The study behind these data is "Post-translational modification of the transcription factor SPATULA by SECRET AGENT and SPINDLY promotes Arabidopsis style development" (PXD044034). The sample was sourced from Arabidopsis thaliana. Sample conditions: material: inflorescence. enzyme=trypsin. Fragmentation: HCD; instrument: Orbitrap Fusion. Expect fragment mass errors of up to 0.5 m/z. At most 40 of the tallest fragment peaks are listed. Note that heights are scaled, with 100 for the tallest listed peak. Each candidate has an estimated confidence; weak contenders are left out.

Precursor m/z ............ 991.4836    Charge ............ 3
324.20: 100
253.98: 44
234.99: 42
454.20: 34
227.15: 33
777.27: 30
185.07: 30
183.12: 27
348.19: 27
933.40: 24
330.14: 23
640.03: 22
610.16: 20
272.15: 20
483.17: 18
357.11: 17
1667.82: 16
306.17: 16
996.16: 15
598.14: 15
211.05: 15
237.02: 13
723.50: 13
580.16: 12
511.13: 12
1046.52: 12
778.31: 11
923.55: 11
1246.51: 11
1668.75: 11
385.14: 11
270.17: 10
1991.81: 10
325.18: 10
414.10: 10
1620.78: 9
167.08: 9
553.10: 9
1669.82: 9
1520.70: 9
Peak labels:
  227.15 y2
  324.20 y3
  777.27 y8
  933.40 y10
  1046.52 y11
  580.16 y12(2+)
  1620.78 y17
  996.16 y21(2+)
  272.15 b3
  385.14 b4
  306.17 y3-18
  454.20 a5
  1246.51 y13 or y25(2+)
  778.31 y8+i
Peptide: SSPLPSYYSPATTTTTASLIGVHGSGDPHA, probable, 90%
PTMs: none
Elemental formula: C130H198N34O46
Intensity explained: 43%
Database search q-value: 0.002
Specificity: one end was not made by the enzyme
Residues the ladder does not order: S1-P3, P5-S9, P10-T13, T14-S18, G21-V22, H23-D27, H29-A30